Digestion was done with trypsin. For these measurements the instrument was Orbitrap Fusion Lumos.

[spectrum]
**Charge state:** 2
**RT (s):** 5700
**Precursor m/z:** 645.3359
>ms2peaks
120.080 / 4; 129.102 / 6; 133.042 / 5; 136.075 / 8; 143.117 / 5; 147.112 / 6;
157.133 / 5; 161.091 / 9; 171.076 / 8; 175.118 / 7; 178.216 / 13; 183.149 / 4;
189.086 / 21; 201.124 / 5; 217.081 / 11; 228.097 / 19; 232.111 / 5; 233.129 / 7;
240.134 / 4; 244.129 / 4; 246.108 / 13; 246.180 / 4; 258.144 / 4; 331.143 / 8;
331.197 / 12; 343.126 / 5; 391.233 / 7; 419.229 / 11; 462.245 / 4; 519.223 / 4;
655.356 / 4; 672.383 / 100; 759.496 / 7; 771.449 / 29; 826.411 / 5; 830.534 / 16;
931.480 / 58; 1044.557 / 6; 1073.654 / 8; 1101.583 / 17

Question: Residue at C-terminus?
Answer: The residue is arginine (R).

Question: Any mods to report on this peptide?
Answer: Yes, report carbamidomethylation on C5.

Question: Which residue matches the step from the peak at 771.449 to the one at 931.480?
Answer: The match is cysteine (C) with carbamidomethylation: gap 160.031, residue mass 160.031.

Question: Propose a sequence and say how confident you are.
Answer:
1. TSGLC(cam)VPLTWR | 99%

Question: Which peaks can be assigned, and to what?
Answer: [(133.042, "imm(C(cam))"), (161.091, "a2"), (171.076, "b2-H2O"), (175.118, "y1"), (189.086, "b2"), (228.097, "b3-H2O"), (240.134, "internal SGL-H2O"), (246.108, "b3"), (258.144, "internal SGL"), (331.143, "internal GLC(cam)"), (462.245, "y3"), (519.223, "b5"), (655.356, "y5-NH3"), (672.383, "y5"), (771.449, "y6"), (931.480, "y7"), (1044.557, "y8"), (1101.583, "y9")]

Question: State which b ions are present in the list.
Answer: b2, b3 and b5.

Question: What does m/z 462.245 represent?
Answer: You are looking at y3 at m/z 462.245, which corresponds to the last 3 residues (TWR), charge 1+.

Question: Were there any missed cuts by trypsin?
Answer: None.